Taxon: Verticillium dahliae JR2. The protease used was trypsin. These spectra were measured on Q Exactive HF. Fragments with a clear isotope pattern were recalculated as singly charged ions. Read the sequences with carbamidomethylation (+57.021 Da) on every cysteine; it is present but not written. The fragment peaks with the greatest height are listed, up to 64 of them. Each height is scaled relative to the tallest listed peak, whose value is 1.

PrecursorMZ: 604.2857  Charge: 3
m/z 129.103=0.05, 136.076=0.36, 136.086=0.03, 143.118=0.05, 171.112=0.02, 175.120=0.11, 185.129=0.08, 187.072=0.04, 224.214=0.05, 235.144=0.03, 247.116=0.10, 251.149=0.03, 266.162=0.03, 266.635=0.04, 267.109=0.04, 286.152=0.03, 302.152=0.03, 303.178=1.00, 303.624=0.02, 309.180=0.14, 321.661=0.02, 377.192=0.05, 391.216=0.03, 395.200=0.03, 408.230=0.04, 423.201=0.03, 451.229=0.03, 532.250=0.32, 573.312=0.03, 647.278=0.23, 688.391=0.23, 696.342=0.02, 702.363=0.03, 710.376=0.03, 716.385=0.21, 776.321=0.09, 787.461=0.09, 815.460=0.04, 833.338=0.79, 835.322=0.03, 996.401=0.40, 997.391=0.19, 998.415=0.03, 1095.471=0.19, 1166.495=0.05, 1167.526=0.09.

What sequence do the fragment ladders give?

The precursor ion (m/z 604.2857, charge 3+) has a neutral mass of 1809.835 Da.

y series, C-terminal end first, starting from the mass of water plus a proton (19.018):
y1 175.120: +156.102 = R
y2 303.178: +128.058 = Q
y4 532.250: +229.072 = a gap (could be D + N, in either order)
y5 647.278: +115.028 = D
y6 776.321: +129.043 = E
y7 833.338: +57.017 = G
y8 996.401: +163.063 = Y
y9 1095.471: +99.070 = V
y10 1166.495: +71.024 = A
From the final y ion to the whole peptide (MH+): 644.35 = an unassigned stretch

b ladder from the N-terminus, baseline proton = 1.007:
b2 266.162: +265.155 = a gap (could be H + K, in either order)
b3 395.200: +129.038 = E
b? 716.385: +321.185 = an unassigned stretch
b? 815.460: +99.075 = V

Across the two ladders, b 395.200 to the complement of y 1166.495: 250.15 = a gap (could be H + L/I, in either order)

What the steps support is [gap 265.155]E[gap 250.15]AVYGED[gap 229.072]QR; they leave the rest open.

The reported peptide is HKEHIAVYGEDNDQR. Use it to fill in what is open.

HK accounts for the 265.155 gap (calc. 265.154).
HI accounts for the 250.15 gap (calc. 250.143).
ND accounts for the 229.072 gap (calc. 229.070).
Whole peptide: calculated 1809.839 Da, measured 1809.835.

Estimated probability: 0.99
Peaks accounted for: 136.076 -> imm Y | 143.118 -> int. AV-CO | 171.112 -> int. AV | 175.120 -> y1 | 185.129 -> int. IA | 187.072 -> int. GE | 251.149 -> int. HI | 266.162 -> b2 | 266.635 -> b4++ | 267.109 -> int. EH | 286.152 -> y2-NH3 | 303.178 -> y2 | 377.192 -> b3-H2O | 395.200 -> b3 | 408.230 -> b7++ | 451.229 -> int. EHIA | 532.250 -> y4 | 647.278 -> y5 | 688.391 -> a6 | 716.385 -> b6 | 776.321 -> y6 | 787.461 -> a7 | 815.460 -> b7 | 833.338 -> y7 | 996.401 -> y8 | 1095.471 -> y9 | 1166.495 -> y10